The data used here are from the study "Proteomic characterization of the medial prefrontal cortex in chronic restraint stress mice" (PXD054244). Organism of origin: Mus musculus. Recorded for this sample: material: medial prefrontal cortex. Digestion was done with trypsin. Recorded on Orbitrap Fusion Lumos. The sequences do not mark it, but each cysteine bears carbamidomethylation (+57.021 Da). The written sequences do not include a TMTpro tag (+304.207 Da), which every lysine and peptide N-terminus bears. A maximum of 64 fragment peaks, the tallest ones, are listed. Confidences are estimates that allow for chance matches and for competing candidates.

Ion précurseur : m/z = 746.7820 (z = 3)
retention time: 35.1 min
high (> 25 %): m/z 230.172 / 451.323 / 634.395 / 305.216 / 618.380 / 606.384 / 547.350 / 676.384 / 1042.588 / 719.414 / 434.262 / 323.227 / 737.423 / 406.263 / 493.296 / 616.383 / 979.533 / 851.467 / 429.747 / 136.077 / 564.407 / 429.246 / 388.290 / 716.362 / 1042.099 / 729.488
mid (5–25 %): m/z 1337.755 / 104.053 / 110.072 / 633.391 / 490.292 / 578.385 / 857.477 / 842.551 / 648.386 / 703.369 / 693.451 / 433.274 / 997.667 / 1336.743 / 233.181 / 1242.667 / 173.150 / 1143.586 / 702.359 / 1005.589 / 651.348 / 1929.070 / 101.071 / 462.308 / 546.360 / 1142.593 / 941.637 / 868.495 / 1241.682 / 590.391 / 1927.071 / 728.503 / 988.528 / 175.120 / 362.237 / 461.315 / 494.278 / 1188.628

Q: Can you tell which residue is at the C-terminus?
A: That is lysine (K).

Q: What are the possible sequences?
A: TSLMNQYVNKK (0.90)

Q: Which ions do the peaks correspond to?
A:
- 451.323: y(1)
- 997.667: y(3)
- 406.263: b(1)
- 493.296: b(2)
- 606.384: b(3)
- 737.423: b(4)
- 851.467: b(5)
- 979.533: b(6)
- 1142.593: b(7)
- 719.414: b(4)-H2O
- 578.385: a(3)
- 101.071: imm Q
- 104.053: imm M
- 136.077: imm Y
- 305.216: tag ion

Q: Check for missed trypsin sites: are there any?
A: Yes: after K10 (1 in all).

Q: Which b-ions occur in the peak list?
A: b1, b2, b3, b4, b5, b6 and b7.

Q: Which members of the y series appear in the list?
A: y1 and y3.